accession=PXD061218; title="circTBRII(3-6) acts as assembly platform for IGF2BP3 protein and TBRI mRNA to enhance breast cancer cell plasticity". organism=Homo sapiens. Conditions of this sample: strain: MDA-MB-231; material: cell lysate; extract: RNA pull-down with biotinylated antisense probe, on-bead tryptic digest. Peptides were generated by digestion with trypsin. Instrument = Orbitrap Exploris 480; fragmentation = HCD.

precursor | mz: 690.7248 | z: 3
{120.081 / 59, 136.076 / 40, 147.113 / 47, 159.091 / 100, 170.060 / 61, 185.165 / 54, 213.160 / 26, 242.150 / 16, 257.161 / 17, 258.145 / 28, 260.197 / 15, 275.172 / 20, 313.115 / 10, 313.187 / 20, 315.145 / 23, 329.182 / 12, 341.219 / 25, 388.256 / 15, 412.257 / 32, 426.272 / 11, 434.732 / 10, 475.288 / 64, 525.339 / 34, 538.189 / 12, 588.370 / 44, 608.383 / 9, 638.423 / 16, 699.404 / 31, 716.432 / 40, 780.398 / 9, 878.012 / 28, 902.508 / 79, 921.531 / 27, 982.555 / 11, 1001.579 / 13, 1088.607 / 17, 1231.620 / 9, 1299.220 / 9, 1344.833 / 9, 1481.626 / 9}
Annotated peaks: {"y1": 147.113, "y2": 275.172, "y3": 388.256, "y4": 475.288, "y5": 588.370, "y6": 716.432, "y7": 902.508, "y8": 1001.579, "y9": 1088.607, "b2": 213.160, "b3": 341.219, "b4": 412.257, "b5": 525.339, "b6": 638.423, "b9": 982.555, "y2-18": 257.161, "y2-17": 258.145, "y6-17": 699.404, "a2": 185.165, "internal QI": 242.150, "internal QAL": 313.187, "internal WQ": 315.145, "internal LTN": 329.182, "internal QALL": 426.272, "W immonium": 159.091}
Likeliest peptide: IVQALLTNESVWQISLQK
Confidence in the match: near certain
Mods: none
Backbone bonds with an ion: 14 of 17
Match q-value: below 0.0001
Measured neutral mass: 2069.153 Da